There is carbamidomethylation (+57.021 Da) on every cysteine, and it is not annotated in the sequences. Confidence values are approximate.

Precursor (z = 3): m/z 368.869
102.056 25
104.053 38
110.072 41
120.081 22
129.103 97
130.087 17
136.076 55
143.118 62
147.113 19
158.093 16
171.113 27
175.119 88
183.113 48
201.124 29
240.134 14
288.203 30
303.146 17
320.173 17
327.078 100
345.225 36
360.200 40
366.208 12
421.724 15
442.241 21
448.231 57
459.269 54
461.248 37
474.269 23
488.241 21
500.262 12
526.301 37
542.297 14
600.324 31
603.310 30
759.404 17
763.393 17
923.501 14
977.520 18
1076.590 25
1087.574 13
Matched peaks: 175.12 y1, 288.20 y2, 345.23 y3, 459.27 y4, 320.17 b2, 448.23 b3, 158.09 y1-NH3, 442.24 y4-NH3, 303.15 b2-NH3, 136.08 Y immonium
Ranking:
* YRQPTNGIR, probability 0.99
Calculated monoisotopic mass: 1103.5836 Da
Intensity explained: 30%
Bonds covered: 6 of 8
From protein: Large ribosomal subunit protein uL4 (RPL4, P49669)
Residues: 313-321
Species: Trypanosoma brucei
Neutral mass: 1103.585 Da

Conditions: Biological source: Trypanosoma brucei. The proteins were cleaved with trypsin. Data were collected on Q Exactive. These are deconvoluted peaks, so an ion of higher charge, the precursor included, can appear at its 1+ m/z.